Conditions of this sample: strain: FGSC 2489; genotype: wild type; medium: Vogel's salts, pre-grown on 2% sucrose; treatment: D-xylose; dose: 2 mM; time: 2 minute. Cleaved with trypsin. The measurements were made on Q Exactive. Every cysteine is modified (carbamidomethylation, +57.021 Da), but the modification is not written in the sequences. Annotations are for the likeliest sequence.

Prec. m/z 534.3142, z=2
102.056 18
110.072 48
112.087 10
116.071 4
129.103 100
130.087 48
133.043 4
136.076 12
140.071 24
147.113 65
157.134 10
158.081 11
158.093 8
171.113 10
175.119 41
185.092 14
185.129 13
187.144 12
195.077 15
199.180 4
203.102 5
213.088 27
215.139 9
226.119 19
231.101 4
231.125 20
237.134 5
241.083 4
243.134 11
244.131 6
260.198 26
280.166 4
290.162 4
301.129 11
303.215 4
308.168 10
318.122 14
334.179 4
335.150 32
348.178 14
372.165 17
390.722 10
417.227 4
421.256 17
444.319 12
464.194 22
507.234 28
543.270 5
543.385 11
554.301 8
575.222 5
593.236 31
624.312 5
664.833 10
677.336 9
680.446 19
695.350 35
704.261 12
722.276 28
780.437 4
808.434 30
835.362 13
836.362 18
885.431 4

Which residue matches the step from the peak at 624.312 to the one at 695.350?
The interval measures 71.038 and matches alanine (A), residue mass 71.037.

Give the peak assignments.
y1 (147.113) | y2 (260.198) | y4 (444.319) | y5 (543.385) | y6 (680.446) | b6 (624.312) | b7 (695.350) | b7++ (348.178) | b8 (808.434) | y1-H2O (129.103) | y1-NH3 (130.087) | b5-H2O (507.234) | b7-H2O (677.336) | a8 (780.437) | int HVAI (421.256) | imm(H) (110.072)

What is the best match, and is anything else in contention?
{"GSDKHVAIIK": "99%"}

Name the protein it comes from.
DNA damage checkpoint protein rad24 (nfh-1, V5IRL8), residues 31 to 40.

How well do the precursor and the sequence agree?
Since the calculated m/z is 534.3140, the error works out to +0.3 ppm.